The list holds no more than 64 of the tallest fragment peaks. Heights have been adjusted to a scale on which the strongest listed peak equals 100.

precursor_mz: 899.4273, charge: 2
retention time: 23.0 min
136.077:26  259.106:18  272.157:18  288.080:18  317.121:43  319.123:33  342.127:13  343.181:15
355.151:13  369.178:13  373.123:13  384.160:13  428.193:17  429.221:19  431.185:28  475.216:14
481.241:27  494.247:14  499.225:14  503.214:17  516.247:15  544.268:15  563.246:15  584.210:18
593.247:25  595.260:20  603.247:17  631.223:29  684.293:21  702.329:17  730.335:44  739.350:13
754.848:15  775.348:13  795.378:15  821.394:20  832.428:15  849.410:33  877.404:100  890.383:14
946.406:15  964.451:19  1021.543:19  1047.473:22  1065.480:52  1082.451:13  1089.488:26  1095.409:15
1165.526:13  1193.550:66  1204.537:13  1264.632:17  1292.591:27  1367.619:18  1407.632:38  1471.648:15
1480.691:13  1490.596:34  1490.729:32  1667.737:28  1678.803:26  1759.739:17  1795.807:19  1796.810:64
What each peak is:
| m/z | ion |
|---|---|
| 272.157 | y3-H2O |
| 343.181 | b3 |
| 544.268 | b5 |
| 730.335 | b6 |
| 754.848 | b13 2+ |
| 795.378 | b14-H2O 2+ |
| 849.410 | a7 |
| 877.404 | b7 |
| 946.406 | b8-H2O |
| 964.451 | b8 |
| 1047.473 | b9-H2O |
| 1065.480 | b9 |
| 1193.550 | b10 |
| 1264.632 | a11 |
| 1292.591 | b11 |
| 1407.632 | b12 |
| 1490.729 | b13-H2O |
| 1678.803 | b15 |
Potential peptides:
1. RGENSWFSTQVDTVAT, 99%
Modified residues: none; Mass error: +4.0 ppm; Intensity explained: 38%; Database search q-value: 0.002; Source protein: Amino acid transporter heavy chain SLC3A2 (SLC3A2, P08195); Precursor neutral mass: 1796.840 Da

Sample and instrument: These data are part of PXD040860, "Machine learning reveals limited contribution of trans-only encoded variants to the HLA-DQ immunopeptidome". The sample is from Homo sapiens. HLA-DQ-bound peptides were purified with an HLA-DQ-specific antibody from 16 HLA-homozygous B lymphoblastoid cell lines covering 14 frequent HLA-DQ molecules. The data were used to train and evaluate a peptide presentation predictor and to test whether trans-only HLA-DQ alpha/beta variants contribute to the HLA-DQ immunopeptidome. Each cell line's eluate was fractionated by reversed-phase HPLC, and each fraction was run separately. Conditions of this sample: run type: fraction series; strain: IHW09093; material: HLA-homozygous B lymphoblastoid cells; medium: RPMI with 15% fetal bovine serum and sodium pyruvate; extract: HLA-DQ-bound peptides (SPVL3 antibody affinity eluate); fraction: RP-HPLC fraction 22. Was there a digestion step? No, the peptides were measured without protease treatment. The data come from TripleTOF 5600.